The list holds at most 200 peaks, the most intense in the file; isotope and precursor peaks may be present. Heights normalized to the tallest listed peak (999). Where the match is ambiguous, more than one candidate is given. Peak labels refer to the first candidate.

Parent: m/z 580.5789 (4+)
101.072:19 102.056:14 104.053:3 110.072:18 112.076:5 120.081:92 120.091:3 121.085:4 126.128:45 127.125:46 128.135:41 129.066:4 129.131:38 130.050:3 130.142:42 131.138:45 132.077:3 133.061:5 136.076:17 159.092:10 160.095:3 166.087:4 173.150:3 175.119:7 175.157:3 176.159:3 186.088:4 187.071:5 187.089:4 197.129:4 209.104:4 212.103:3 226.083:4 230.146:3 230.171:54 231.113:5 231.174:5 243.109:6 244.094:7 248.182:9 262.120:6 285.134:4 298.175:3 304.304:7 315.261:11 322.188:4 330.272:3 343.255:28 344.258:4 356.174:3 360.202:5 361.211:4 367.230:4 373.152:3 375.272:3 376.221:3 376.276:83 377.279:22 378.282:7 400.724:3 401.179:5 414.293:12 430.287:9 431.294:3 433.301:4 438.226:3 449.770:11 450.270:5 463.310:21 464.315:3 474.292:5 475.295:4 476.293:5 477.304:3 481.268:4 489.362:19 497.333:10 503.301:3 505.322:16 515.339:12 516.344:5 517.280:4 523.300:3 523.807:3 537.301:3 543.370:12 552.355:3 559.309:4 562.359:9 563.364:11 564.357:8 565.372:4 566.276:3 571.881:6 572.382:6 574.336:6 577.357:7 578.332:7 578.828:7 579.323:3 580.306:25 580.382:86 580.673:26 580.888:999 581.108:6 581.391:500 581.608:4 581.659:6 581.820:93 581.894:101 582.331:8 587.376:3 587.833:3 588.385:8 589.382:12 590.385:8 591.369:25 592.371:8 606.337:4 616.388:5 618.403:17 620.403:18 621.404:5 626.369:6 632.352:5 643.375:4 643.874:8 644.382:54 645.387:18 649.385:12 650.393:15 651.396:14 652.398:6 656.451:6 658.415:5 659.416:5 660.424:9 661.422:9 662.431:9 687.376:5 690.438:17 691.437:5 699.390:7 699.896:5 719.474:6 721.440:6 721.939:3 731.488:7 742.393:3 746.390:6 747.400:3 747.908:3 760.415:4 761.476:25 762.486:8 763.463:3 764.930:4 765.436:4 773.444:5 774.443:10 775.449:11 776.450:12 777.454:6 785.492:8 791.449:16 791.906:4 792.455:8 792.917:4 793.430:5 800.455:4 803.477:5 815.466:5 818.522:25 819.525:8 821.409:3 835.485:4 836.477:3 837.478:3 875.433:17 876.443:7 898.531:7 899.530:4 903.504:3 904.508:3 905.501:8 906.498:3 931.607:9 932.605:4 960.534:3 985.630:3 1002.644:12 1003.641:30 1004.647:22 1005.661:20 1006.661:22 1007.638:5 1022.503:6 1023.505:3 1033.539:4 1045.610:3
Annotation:
  376.276 y1
  463.310 y2
  591.369 y3
  690.438 y4
  761.476 y5
  898.531 y6
  449.770 y6^2+
  1045.610 y7
  523.300 y7^2+
  643.874 y9^2+
  764.930 y11^2+
  559.309 y12^3+
  343.255 b1
  414.293 b2
  515.339 b3
  644.382 b4
  791.449 b5
  905.501 b6
  574.336 y3-17
  578.332 y8-18^2+
  699.390 y10-17^2+
  497.333 b3-18
  626.369 b4-18
  773.444 b5-18
  315.261 a1
  616.388 a4
  209.104 internal-HA
  243.109 internal-NQ
  262.120 internal-FN
  285.134 internal-FH
  356.174 internal-FHA
  517.280 internal-QLQF
  101.072 imm. Q
  102.056 imm. E
  110.072 imm. H
  120.081 imm. F
  230.171 tag ion
  126.128 tag reporter
  127.125 tag reporter
  128.135 tag reporter
  129.131 tag reporter
  130.142 tag reporter
  131.138 tag reporter
  121.085 imm. F iso1
  231.174 tag ion iso1
  344.258 b1 iso1
  377.279 y1 iso1
  378.282 y1 iso2
  450.270 y6^2+ iso1
  464.315 y2 iso1
  516.344 b3 iso1
  523.807 y7^2+ iso1
  592.371 y3 iso1
  645.387 b4 iso1
  691.437 y4 iso1
  699.896 y10-17^2+ iso1
  762.486 y5 iso1
  765.436 y11^2+ iso1
  792.455 b5 iso1
  899.530 y6 iso1
  906.498 b6 iso1
Candidates:
1) [+229.1629]-IATEFNQLQFHAVQSK[+229.1629] (prob. 0.99)
Chemical formula: C100[13C]8H169N25[15N]2O29
Precursor error: +3.3 ppm
Cleavages seen: 14 of 15
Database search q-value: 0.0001
Source protein: Conserved oligomeric Golgi complex subunit 2 (Cog2, A6KJ08)
Protein positions: 173-188
Protein's organism: Rattus norvegicus
Precursor neutral mass: 2318.286 Da
Order not shown by the fragments: L8-Q9

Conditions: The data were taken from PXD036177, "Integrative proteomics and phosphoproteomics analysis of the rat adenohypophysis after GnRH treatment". organism=Rattus norvegicus. Digestion was done with trypsin. Fragmentation was carried out by HCD, with Q Exactive HF as the instrument.